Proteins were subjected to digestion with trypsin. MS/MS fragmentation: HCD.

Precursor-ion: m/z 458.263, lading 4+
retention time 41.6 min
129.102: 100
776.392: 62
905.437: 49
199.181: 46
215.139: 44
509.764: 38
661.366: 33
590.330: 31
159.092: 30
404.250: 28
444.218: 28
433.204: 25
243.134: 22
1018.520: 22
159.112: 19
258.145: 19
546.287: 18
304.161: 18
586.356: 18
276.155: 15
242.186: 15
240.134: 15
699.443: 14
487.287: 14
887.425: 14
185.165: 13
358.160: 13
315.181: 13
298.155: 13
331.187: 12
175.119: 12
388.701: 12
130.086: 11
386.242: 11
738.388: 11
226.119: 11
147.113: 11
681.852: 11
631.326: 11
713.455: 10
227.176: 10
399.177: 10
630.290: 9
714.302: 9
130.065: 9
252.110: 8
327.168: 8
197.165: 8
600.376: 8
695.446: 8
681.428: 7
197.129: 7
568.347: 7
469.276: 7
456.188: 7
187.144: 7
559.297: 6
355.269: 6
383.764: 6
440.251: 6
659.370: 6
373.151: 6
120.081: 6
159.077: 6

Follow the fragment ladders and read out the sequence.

The neutral mass of the precursor (m/z 458.263, 4+) is 1829.023 Da.

The y series is read from the C-terminus and starts from water plus a proton (19.018):
y1 147.113: +128.095 = K
y2 276.155: +129.042 = E
y3 404.250: +128.095 = K
y4 590.330: +186.080 = W
y5 661.366: +71.036 = A
y6 776.392: +115.026 = D
y7 905.437: +129.045 = E
y8 1018.520: +113.083 = L/I
Remaining mass between the last y ion and MH+: 811.51 = a gap (residues unknown)

b ladder, starting at 1.007 for a proton, read from the N-terminus:
b2 227.176: +226.169 = tentatively L/I + L/I
b3 355.269: +128.093 = K
b? 713.455: +358.186 = a gap (residues unknown)

Across the two ladders, b 713.455 to the complement of y 1018.520: 99.06 = V

Combined: {226.169}K{358.186}VLEDAWKEK. These steps give only the mass of each gap. Read L as L or I.

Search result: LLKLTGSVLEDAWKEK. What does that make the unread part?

- LL: calculated 226.168, observed 226.169
- LTGS: calculated 358.185, observed 358.186
Total: 1829.030 Da calculated, 1829.023 Da from the precursor.

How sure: very high
Fragment ions:
| m/z | ion |
|---|---|
| 129.102 | y1-H2O |
| 776.392 | y6 |
| 905.437 | y7 |
| 199.181 | a2 |
| 215.139 | LT internal |
| 509.764 | y8^2 |
| 661.366 | y5 |
| 590.330 | y4 |
| 159.092 | imm. W |
| 404.250 | y3 |
| 444.218 | y7-H2O^2 |
| 243.134 | LE internal |
| 1018.520 | y8 |
| 258.145 | y2-H2O |
| 276.155 | y2 |
| 242.186 | LK internal |
| 887.425 | y7-H2O |
| 358.160 | LED internal |
| 315.181 | WK internal |
| 331.187 | y5^2 |
| 388.701 | y6^2 |
| 130.086 | y1-NH3 |
| 386.242 | y3-H2O |
| 738.388 | y13^2 |
| 147.113 | y1 |
| 681.852 | y12^2 |
| 631.326 | y11^2 |
| 713.455 | b7 |
| 227.176 | b2 |
| 695.446 | b7-H2O |
| 197.129 | LT-H2O internal |
| 187.144 | LT-CO internal |
| 559.297 | y9^2 |
| 355.269 | b3 |
| 373.151 | DAW internal |
| 159.077 | TG internal |